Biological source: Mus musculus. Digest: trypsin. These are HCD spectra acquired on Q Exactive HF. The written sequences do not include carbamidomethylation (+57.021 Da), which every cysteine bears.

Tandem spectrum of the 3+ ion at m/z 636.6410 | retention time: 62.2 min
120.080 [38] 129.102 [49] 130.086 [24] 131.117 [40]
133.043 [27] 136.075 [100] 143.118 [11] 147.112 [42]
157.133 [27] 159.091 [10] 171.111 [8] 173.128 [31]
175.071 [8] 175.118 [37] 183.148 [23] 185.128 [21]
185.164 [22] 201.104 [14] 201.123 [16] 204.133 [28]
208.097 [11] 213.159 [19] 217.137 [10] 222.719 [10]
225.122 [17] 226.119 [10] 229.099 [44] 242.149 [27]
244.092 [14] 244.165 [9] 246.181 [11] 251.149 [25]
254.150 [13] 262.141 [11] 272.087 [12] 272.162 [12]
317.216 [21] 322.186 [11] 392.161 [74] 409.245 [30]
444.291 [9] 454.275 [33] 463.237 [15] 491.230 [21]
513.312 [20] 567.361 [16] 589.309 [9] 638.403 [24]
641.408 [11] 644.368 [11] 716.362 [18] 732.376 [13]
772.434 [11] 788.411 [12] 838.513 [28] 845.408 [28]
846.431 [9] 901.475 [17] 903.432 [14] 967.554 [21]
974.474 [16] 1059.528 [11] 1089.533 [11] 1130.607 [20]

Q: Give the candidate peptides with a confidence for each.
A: LQDSSSCYESLALHLGK
Reliability: 99%

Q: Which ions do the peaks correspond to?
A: y1-H2O at 129.102, y1-NH3 at 130.086, imm C(cam) at 133.043, imm Y at 136.075, y1 at 147.112, y2 at 204.133, b2-NH3 at 225.122, b2 at 242.149, y3 at 317.216, ALH internal at 322.186, y4 at 454.275, y5 at 567.361, y6 at 638.403, y8 at 838.513, y9 at 967.554, y10 at 1130.607